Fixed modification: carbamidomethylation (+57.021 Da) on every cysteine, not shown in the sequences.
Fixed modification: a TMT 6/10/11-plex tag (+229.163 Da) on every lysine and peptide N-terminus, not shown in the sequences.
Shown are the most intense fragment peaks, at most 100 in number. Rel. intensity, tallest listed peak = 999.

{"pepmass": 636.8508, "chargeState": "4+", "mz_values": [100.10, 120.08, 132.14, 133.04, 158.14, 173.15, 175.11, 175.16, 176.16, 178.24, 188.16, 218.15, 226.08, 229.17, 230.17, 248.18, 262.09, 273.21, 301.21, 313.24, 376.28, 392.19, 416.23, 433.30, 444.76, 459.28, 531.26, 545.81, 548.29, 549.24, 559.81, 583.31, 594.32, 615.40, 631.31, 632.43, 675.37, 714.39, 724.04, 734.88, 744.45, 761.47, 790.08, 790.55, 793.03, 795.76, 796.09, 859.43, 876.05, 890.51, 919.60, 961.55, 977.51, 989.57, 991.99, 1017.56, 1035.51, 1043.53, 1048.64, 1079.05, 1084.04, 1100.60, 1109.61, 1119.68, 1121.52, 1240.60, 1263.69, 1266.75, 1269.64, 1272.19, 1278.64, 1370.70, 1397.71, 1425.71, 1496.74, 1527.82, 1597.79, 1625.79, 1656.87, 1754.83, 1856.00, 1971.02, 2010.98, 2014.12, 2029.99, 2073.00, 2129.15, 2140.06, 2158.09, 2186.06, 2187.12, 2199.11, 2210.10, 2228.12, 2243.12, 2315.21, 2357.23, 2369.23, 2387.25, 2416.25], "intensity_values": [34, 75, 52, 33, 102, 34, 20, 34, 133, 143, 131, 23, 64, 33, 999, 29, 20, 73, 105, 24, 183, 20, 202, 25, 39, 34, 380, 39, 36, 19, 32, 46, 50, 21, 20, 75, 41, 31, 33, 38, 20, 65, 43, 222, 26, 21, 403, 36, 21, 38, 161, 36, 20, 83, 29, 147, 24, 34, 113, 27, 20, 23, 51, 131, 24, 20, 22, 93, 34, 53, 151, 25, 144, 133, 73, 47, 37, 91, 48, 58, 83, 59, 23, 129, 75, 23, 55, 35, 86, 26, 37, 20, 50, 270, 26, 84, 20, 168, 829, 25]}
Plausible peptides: {"ADDKETCFAEEGKK": "99%"}
Calculated monoisotopic mass: 2543.3713 Da
Precursor error: +1.1 ppm
Bonds covered: 12 of 13
From protein: Albumin (ALB, P02768)
Measured neutral mass: 2543.374 Da
Residues whose order the peaks leave open: G12-K13
Assigned peaks: y1 = 376.28, y3 = 790.55, y4 = 919.60, y5 = 1048.64, y6 = 1119.68, y7 = 1266.75, y9 = 1527.82, y10 = 1656.87, y11 = 2014.12, y12 = 2129.15, b1 = 301.21, b2 = 416.23, b3 = 531.26, b4²⁺ = 444.76, b5 = 1017.56, b6²⁺ = 559.81, b7 = 1278.64, b8 = 1425.71, b9 = 1496.74, b10 = 1625.79, b11 = 1754.83, b6-H2O = 1100.60, b7-NH3²⁺ = 631.31, a1 = 273.21, a5 = 989.57, a8 = 1397.71, a10 = 1597.79, immonium F = 120.08, immonium C(cam) = 133.04, cleaved tag = 230.17

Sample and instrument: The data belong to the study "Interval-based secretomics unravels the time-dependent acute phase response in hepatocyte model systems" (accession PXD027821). Biological source: Homo sapiens. Conditions of this sample: material: secretome (cell culture supernatant). Protease: trypsin. The mass spectrometer was Q Exactive.